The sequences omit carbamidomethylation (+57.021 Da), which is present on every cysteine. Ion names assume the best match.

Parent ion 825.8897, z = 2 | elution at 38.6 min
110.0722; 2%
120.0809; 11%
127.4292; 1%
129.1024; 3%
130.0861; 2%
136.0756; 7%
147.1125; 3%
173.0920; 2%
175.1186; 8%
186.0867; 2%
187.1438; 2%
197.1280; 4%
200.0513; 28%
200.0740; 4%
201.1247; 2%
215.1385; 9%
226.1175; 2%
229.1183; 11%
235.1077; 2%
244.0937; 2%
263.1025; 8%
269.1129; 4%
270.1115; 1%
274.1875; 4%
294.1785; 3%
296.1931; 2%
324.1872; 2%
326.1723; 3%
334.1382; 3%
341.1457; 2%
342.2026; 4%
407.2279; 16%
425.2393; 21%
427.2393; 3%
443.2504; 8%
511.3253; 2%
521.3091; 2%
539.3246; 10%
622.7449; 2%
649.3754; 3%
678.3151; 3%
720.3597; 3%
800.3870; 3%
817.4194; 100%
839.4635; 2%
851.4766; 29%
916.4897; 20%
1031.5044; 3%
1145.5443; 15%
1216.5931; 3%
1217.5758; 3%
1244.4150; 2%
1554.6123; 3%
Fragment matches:
120.0809,imm(F)
136.0756,imm(Y)
173.0920,internal AT
175.1186,y1
186.0867,internal AN
197.1280,internal VP
201.1247,internal EV-CO
229.1183,internal EV
235.1077,a2
263.1025,b2
274.1875,y2
334.1382,b3
720.3597,y6
800.3870,y7-NH3
817.4194,y7
916.4897,y8
1031.5044,y9
1145.5443,y10
1216.5931,y11
Best match: FDATANDVPGPYEVR - 0.99
PTMs: none
Molecular formula: C73H107N19O25
Theoretical neutral mass: 1649.7686 Da
Explained intensity: 53%
Bond coverage: 10 of 14
Protein's organism: Apis mellifera
Order taken from the database: F1-D2, G10-E13

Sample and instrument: The sample under study is from Apis mellifera. Cleaved with trypsin. Data were collected on Q Exactive.